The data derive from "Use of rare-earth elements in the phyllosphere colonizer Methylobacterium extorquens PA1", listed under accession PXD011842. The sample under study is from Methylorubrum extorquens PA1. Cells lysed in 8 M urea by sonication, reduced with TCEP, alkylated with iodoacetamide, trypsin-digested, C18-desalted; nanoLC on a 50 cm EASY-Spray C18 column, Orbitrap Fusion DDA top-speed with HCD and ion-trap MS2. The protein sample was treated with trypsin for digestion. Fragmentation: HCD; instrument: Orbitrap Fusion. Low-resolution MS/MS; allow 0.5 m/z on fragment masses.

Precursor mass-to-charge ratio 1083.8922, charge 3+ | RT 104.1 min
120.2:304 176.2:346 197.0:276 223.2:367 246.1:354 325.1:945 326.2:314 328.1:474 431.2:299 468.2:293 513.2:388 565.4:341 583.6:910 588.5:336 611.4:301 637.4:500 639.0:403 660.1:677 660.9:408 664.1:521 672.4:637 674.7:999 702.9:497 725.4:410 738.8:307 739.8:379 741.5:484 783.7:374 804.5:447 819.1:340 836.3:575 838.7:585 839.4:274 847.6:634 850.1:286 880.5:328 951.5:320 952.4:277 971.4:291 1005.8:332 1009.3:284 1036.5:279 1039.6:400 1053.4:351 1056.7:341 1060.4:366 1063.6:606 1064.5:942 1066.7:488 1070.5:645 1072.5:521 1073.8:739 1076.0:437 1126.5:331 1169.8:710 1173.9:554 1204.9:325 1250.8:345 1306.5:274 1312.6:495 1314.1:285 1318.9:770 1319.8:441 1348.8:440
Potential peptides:
#1 AIDYAAEHLSLYQLTIEPGTPFFGLAQAGR (prob. 90%)
Modified residues: none; Elemental formula: C150H225N37O44; Calculated monoisotopic mass: 3248.6506 Da; Matched intensity: 13%; Backbone bonds with an ion: 5 of 29; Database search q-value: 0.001; Precursor neutral mass: 3248.655 Da; Residues the ladder does not order: I2-E17, P18-T20, P21-F23, G24-A26, Q27-R30
Peaks accounted for:
  431.2 y4
  672.4 y7
  1063.6 y10
  1318.9 y13
  1060.4 y29+++
  1314.1 y24-H2O++
  120.2 imm(F)
  1319.8 y13 isotope